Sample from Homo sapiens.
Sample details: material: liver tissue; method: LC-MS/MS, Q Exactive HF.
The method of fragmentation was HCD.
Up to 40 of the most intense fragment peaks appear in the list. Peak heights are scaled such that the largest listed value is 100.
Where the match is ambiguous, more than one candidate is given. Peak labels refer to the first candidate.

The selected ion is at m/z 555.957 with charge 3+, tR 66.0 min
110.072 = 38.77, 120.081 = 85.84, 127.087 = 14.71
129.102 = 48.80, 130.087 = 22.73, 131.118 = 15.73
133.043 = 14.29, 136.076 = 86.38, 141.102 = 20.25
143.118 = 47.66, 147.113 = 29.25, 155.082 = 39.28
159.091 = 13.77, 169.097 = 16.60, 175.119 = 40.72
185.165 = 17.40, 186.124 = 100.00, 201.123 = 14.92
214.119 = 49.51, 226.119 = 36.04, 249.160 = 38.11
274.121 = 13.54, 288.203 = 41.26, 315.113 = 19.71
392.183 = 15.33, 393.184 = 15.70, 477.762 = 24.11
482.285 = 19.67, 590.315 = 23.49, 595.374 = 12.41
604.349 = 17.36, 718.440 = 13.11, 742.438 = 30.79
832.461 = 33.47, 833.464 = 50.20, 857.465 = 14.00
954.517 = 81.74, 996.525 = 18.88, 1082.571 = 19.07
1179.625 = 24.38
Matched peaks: imm H (110.072); imm F (120.081); internal PG-CO (127.087); imm C(cam) (133.043); internal AP-CO (141.102); internal PG (155.082); internal AP (169.097); y1 (175.119); a2 (186.124); b2 (214.119); internal PGA (226.119); internal IC(+57.02) (274.121); internal C(+57.02)PG (315.113); y8++ (477.762); y4 (482.285); y11++ (590.315); y5 (595.374); y6 (742.438); y7 (857.465); y8 (954.517); y10 (1082.571); y11 (1179.625)
Leading candidate: NVIC(+57.02)PGAPDFLAHVR (confidence 0.99)
Theoretical neutral mass: 1664.8457 Da; Cleavages seen: 9 of 14; From protein: Catechol O-methyltransferase (COMT, P21964); Position in protein: 220-234; Stretches of unproven order: N1-V2, I3-C4, G6-A7, A12-V14